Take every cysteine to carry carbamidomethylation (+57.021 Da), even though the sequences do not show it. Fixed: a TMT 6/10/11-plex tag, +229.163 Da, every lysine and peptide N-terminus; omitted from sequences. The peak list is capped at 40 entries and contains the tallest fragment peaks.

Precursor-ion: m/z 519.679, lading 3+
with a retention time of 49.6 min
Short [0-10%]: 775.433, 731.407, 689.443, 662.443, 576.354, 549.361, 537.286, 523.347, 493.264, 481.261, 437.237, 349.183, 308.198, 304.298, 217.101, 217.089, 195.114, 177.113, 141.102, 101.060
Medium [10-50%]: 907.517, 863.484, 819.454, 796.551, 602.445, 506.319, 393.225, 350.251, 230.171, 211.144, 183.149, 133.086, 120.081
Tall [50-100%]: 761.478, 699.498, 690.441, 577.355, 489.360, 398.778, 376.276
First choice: YLAIAPPIIK
Confidence: confident
Modified residues: only the fixed ones | Molecular formula: C71[13C]8H131N13[15N]2O16 | Calculated mass: 1556.0107 Da | Intensity explained: 78% | Bonds covered: 8 of 9 | From protein: DNA damage-binding protein 1 (Ddb1, Q9ESW0) | Position in protein: 245-254 | Taxon: Rattus norvegicus | Order taken from the database: Y1-L2
Assigned peaks: internal-PI-CO 183.15 | internal-PP 195.11 | internal-PI 211.14 | whole tag 230.17 | internal-PPI 308.20 | y4++ 350.25 | y1 376.28 | y5++ 398.78 | y2 489.36 | b2 506.32 | a3 549.36 | b3 577.36 | y3 602.45 | a4 662.44 | b4 690.44 | y4 699.50 | b5 761.48 | y5 796.55

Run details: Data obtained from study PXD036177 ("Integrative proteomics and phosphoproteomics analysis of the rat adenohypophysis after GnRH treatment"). The specimen is from Rattus norvegicus. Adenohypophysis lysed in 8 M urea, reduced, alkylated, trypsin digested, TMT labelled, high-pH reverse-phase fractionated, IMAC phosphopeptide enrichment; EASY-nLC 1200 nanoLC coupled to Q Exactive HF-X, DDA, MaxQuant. Sample details: material: adenohypophysis; multiplexed conditions: negative control and GnRH (gonadorelin) treated. The digest was prepared with trypsin. Peptide fragmentation: HCD.